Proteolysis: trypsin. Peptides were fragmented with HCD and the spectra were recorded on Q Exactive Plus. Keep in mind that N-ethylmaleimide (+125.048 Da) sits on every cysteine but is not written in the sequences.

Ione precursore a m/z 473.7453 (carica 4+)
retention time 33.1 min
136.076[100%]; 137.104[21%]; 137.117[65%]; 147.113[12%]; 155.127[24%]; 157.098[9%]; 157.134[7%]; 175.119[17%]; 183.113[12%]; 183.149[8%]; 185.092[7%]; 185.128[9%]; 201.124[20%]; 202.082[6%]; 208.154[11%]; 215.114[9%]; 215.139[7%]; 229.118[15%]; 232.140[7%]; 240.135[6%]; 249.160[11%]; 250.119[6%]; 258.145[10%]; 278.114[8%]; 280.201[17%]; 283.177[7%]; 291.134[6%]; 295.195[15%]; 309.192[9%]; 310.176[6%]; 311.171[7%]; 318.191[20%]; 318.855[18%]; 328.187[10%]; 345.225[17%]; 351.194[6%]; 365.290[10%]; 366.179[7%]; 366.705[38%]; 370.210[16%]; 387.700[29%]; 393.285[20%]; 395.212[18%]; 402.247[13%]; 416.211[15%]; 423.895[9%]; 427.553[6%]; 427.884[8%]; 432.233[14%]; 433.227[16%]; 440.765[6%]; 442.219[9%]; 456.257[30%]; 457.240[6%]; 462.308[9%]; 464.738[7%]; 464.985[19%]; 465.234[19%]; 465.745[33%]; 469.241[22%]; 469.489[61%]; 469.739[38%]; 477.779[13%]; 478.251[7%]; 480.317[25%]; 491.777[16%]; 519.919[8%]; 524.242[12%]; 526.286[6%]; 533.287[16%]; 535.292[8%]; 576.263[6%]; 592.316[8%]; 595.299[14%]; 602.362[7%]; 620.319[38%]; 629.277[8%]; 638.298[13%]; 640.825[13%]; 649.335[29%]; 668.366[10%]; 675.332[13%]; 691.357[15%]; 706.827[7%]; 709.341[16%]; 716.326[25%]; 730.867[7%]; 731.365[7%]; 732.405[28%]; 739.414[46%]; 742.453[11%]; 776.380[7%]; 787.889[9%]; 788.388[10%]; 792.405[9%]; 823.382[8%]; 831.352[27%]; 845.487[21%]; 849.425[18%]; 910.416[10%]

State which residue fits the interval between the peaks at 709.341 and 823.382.
Taking the difference yields 114.041, in agreement with asparagine (N), residue mass 114.043.

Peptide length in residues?
The peptide has 15 residues.

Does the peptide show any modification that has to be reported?
Yes. Modification entry: a heavy SILAC label on R1 and a heavy SILAC label on K15.

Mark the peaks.
136.076 imm(Y), 137.117 y1-H2O, 469.489 parent-NH3++++, 469.739 parent-NH3++++ 13C, 366.705 b6++, 649.335 b11++, 732.405 b6, 480.317 b4, 155.127 y1, 469.241 parent-H2O++++, 845.487 b7, 201.124 internal IS, 318.191 y2, 393.285 b3, 395.212 b10+++, 280.201 b2, 709.341 y5, 433.227 b11+++, 491.777 b8++, 229.118 internal DI, 595.299 y4, 432.233 y3, 638.298 y10++, 640.825 b11-NH3++, 183.113 internal IS-H2O, 524.242 y8++, 788.388 b13++ 13C, 910.416 y7, 365.290 a3, 328.187 b8+++, 787.889 b13++, 309.192 b5++, 462.308 b4-H2O, 278.114 internal NY, 823.382 y6, 592.316 b10++, 535.292 b9++, 366.179 internal HDI, 706.827 y11++, 731.365 b12++ 13C, 730.867 b12++, 250.119 internal NY-CO, 202.082 internal SN, 526.286 b9-H2O++

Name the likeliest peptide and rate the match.
R(+10)LISHDIHSNNYNYK(+8), confident

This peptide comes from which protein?
60S ribosomal export protein NMD3 (Nmd3, Q9UB80), residues 234 to 248.

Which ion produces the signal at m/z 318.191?
m/z: 318.191 | Ion: y2 | Description: the last 2 residues (YK), charge 1+

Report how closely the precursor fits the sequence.
Taking 473.7437 as the calculated m/z, the error equals +3.4 ppm.